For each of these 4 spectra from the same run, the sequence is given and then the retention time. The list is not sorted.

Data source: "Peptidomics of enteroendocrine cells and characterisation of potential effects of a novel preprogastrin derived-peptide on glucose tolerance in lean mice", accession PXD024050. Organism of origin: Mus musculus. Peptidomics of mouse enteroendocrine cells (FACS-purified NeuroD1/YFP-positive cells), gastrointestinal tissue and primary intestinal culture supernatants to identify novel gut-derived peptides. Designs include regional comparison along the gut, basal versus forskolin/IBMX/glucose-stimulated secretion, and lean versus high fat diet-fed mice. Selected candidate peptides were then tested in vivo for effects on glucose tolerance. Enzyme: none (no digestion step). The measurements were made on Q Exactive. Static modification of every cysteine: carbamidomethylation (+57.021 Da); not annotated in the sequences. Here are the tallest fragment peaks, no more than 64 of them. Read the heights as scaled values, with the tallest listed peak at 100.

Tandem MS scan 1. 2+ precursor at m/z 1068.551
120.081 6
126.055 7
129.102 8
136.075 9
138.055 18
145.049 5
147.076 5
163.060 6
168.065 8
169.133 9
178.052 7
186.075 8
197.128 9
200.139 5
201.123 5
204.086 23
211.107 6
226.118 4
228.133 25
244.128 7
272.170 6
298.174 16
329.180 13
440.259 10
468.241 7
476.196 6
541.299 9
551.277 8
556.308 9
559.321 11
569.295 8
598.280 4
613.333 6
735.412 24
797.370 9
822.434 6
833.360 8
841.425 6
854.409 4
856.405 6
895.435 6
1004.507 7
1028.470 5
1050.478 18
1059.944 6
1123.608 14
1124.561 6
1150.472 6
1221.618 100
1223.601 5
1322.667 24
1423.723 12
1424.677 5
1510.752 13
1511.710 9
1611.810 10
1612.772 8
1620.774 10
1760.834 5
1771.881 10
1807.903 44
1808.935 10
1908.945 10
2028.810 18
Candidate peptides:
#1 NLTPVTSTTPSTNSPPTPAPR, near certain, 99%
Matched peaks:
  169.13 int. PV-CO
  197.13 int. PV
  200.14 a2
  201.12 int. VT
  211.11 b2-NH3
  228.13 b2
  272.17 y2
  298.17 int. TPV
  329.18 b3
  440.26 y4
  541.30 y5
  735.41 y7
  822.43 y8
  1124.56 y11
  1221.62 y12
  1322.67 y13
  1423.72 y14
  1510.75 y15
  1611.81 y16
  1807.90 y18
  1908.95 y19
RT (min): 53.8

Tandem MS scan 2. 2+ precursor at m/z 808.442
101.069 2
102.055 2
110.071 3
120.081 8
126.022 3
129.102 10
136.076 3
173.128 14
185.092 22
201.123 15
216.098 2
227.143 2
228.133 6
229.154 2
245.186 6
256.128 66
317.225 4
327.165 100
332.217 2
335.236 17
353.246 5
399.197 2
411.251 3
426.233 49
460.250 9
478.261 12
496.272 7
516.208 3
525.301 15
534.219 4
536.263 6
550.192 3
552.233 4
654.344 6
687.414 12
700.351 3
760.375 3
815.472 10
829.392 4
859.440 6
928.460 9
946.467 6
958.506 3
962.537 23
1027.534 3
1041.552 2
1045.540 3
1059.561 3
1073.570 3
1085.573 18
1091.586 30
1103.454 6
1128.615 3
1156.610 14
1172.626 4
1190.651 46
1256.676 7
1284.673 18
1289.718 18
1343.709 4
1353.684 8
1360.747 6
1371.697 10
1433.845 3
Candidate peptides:
#1 [Acetyl]-AAAAVVEFQRAQSLL, near certain, 99%
Matched peaks:
  101.07 imm Q
  102.06 imm E
  120.08 imm F
  173.13 int. SL-CO
  185.09 b2
  201.12 int. SL
  216.10 int. QS
  228.13 a3
  245.19 y2
  256.13 b3
  327.17 b4
  332.22 y3
  426.23 b5
  525.30 b6
  654.34 b7
  687.41 y6
  815.47 y7
  962.54 y8
  1073.57 y9-H2O
  1085.57 b10
  1091.59 y9
  1128.62 a11
  1156.61 b11
  1190.65 y10
  1256.68 a12
  1284.67 b12
  1289.72 y11
  1343.71 a13
  1353.68 b13-H2O
  1360.75 y12
  1371.70 b13
RT (min): 85.3

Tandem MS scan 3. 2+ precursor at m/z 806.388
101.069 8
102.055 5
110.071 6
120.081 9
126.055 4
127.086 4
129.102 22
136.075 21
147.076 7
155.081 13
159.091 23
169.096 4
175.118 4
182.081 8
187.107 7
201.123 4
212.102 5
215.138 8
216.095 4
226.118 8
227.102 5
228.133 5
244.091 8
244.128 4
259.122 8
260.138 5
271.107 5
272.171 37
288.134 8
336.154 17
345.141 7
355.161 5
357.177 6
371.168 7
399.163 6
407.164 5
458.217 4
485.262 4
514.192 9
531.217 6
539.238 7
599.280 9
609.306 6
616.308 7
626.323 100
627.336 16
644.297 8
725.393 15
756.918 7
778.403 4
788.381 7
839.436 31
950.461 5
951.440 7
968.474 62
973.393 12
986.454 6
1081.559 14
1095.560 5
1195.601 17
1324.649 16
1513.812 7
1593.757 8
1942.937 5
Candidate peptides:
#1 WTENIENVPQEPR, near certain, 99%
Matched peaks:
  101.07 imm Q
  102.06 imm E
  159.09 imm W
  175.12 y1
  216.10 int. EN-CO
  226.12 int. PQ
  227.10 int. EP
  228.13 int. NI
  244.09 int. EN
  260.14 a2
  272.17 y2
  288.13 b2
  345.14 int. TEN
  355.16 int. PQE
  357.18 int. ENI
  399.16 b3-H2O
  514.19 b4-NH3
  531.22 b4
  616.31 a5
  626.32 y5
  644.30 b5
  725.39 y6
  839.44 y7
  950.46 y8-H2O
  968.47 y8
  986.45 b8
  1081.56 y9
  1195.60 y10
  1324.65 y11
RT (min): 57.6

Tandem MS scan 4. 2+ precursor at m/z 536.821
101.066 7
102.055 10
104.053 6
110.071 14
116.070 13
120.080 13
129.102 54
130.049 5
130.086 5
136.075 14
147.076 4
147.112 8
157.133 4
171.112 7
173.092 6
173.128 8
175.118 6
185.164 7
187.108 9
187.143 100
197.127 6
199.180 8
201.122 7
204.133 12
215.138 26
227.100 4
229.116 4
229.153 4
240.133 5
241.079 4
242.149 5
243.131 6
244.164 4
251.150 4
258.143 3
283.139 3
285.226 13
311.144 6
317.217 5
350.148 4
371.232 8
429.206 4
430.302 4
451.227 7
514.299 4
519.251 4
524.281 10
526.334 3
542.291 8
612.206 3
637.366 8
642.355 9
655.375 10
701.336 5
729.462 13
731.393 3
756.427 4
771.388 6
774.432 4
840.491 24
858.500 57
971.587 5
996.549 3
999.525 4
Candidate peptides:
#1 TIEGNKLIGK, near certain, 99%
Matched peaks:
  102.06 imm E
  129.10 y1-H2O
  130.09 y1-NH3
  147.11 y1
  171.11 int. IG
  187.11 y2-NH3
  187.14 a2
  197.13 b2-H2O
  204.13 y2
  215.14 b2
  243.13 int. IE
  317.22 y3
  429.21 int. EGNK
  430.30 y4
  729.46 y7
  756.43 b7
  840.49 y8-H2O
  858.50 y8
  971.59 y9
RT (min): 57.2